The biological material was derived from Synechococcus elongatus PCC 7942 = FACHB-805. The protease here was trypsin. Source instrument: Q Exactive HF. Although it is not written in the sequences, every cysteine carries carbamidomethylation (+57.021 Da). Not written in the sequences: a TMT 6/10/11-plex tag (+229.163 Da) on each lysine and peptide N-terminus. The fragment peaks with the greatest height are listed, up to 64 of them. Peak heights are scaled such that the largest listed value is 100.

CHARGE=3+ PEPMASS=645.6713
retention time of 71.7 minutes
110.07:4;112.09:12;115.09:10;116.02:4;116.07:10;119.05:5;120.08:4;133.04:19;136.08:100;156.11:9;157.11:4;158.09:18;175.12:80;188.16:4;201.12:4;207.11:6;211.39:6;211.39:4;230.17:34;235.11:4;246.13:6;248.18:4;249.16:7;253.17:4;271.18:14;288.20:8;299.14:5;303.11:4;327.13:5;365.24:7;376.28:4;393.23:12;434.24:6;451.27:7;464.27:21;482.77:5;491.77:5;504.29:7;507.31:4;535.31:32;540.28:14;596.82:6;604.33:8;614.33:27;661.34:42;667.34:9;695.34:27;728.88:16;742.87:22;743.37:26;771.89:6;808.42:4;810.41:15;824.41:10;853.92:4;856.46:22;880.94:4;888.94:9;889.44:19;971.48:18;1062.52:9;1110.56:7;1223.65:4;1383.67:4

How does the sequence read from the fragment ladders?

Converting the precursor at m/z 645.6713 (3+) to neutral mass gives 1933.992 Da.

y series from the C-terminal end, starting value H2O + H+ (19.018):
y1 175.12: +156.10 = R
y2 288.20: +113.08 = L/I
y3 451.27: +163.07 = Y
y4 614.33: +163.06 = Y
y5 743.37: +129.04 = E
y6 856.46: +113.09 = L/I
y7 971.48: +115.02 = D
Subtract the last y ion from the whole peptide (MH+): 963.52 = an open gap

For the b series, read from the N-terminus and start from a proton (1.007):
b1 393.23: +392.22 = Y with the terminal +229.16
b2 464.27: +71.04 = A
b3 535.31: +71.04 = A
b4 695.34: +160.03 = C(+57.02)
b5 808.42: +113.08 = L/I

Joining the ladders at b 808.42 and y 971.48: 156.11 = R

Matched to YAACIRDLEYYLR, 1933.992 Da calc. The mass differences alone cannot distinguish L from I.

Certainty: 99%
Annotated peaks: y1 (175.12) | y2 (288.20) | y3 (451.27) | y4 (614.33) | y5 (743.37) | y6 (856.46) | y7 (971.48) | y12²⁺ (771.89) | b1 (393.23) | b2 (464.27) | b3 (535.31) | b4 (695.34) | b5 (808.42) | b6²⁺ (482.77) | b7²⁺ (540.28) | b8²⁺ (596.82) | b9²⁺ (661.34) | b10²⁺ (742.87) | b11²⁺ (824.41) | y1-H2O (157.11) | y1-NH3 (158.09) | y2-NH3 (271.18) | y3-NH3 (434.24) | y8-NH3 (1110.56) | y9-NH3 (1223.65) | y10-NH3 (1383.67) | b7-NH3 (1062.52) | a1 (365.24) | a3 (507.31) | a4 (667.34) | YY-CO internal (299.14) | AAC internal (303.11) | YY internal (327.13) | imm R-NH3 (112.09) | imm C(cam) (133.04) | imm Y (136.08) | cleaved tag (230.17)